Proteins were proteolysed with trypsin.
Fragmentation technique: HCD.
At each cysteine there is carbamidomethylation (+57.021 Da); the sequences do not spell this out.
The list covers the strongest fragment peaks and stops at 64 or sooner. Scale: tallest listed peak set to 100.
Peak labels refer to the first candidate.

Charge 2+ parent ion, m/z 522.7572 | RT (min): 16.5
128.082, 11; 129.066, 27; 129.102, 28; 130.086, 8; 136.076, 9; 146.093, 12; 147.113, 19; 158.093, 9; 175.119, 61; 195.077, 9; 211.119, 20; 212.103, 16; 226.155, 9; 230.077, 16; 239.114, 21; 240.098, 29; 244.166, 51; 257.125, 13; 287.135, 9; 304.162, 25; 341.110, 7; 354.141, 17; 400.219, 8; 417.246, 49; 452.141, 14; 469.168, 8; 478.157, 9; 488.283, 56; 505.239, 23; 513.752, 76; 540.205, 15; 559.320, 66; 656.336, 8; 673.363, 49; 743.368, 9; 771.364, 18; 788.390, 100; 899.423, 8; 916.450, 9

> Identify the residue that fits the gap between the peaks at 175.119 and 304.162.
A residue mass of 129.043, that of glutamate (E), matches the observed gap of 129.043.

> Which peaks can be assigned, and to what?
y1 = 175.119, y2 = 304.162, y3 = 417.246, y4 = 488.283, y5 = 559.320, y6 = 673.363, y7 = 788.390, y8 = 916.450, b2 = 257.125, y1-NH3 = 158.093, y2-NH3 = 287.135, y3-NH3 = 400.219, y6-NH3 = 656.336, y7-NH3 = 771.364, y8-NH3 = 899.423, b2-H2O = 239.114, b2-NH3 = 240.098, b3-H2O = 354.141, b4-NH3 = 469.168, b5-NH3 = 540.205, prec-H2O++ = 513.752, internal N(deam)N = 230.077

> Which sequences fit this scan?
QQN(deam)NAALER (very strong)

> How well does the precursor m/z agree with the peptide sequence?
Error +0.2 ppm vs. calculated m/z 522.7571.